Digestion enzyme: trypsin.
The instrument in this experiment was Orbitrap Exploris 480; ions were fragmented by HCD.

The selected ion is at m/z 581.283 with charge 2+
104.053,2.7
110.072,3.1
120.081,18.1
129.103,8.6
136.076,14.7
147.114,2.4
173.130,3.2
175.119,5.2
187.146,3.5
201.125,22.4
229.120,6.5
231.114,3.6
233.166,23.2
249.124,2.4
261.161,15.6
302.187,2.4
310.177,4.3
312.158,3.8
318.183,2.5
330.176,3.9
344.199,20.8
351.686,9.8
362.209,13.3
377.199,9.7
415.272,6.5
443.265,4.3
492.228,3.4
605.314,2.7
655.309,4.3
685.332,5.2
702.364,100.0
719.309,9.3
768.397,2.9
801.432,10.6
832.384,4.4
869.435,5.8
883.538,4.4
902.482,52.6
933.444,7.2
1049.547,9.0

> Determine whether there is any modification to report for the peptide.
Yes, specifically oxidation on M6.

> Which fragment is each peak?
147.11 = y1 | 310.18 = y2 | 719.31 = y5 | 933.44 = y7 | 229.12 = b2 | 129.10 = y1-H2O | 655.31 = y5-CH4SO | 768.40 = y6-CH4SO | 312.16 = b3-H2O | 201.13 = a2 | 104.05 = Imm-M | 120.08 = Imm-F | 136.08 = Imm-Y

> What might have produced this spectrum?
DLTLFM(ox)DYK - 0.99
Apparently also in the isolation window: IFTVPLDMAR (2+), giving 175.12 = y1 | 261.16 = b2 | 362.21 = b3 | 377.20 = y3 | 492.23 = y4 | 605.31 = y5 | 702.36 = y6 | 801.43 = y7 | 902.48 = y8 | 1049.55 = y9